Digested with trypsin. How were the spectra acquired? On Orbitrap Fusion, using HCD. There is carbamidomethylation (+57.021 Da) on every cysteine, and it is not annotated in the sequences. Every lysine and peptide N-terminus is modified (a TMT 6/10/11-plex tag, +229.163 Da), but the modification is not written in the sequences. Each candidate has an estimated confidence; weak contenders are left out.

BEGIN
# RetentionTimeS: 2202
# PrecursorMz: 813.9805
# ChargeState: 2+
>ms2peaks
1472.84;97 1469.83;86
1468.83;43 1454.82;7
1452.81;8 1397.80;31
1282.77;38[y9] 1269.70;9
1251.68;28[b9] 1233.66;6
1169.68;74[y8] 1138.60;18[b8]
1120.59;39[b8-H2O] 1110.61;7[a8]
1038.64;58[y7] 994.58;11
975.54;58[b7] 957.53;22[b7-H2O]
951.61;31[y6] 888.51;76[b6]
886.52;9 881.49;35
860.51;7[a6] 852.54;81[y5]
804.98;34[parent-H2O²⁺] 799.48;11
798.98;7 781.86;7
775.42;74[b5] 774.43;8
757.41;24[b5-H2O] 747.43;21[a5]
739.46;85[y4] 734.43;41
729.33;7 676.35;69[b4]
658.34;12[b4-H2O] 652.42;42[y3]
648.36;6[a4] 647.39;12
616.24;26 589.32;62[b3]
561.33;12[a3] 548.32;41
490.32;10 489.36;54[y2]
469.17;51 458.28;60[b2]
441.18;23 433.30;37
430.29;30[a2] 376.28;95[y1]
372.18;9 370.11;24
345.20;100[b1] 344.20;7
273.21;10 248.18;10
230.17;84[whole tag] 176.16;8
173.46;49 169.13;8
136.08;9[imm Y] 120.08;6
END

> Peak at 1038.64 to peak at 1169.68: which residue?
The gap equals 131.04 and corresponds to methionine (M), which has a residue mass of 131.04.

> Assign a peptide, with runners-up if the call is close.
DIMSVLSYLK, probability 99%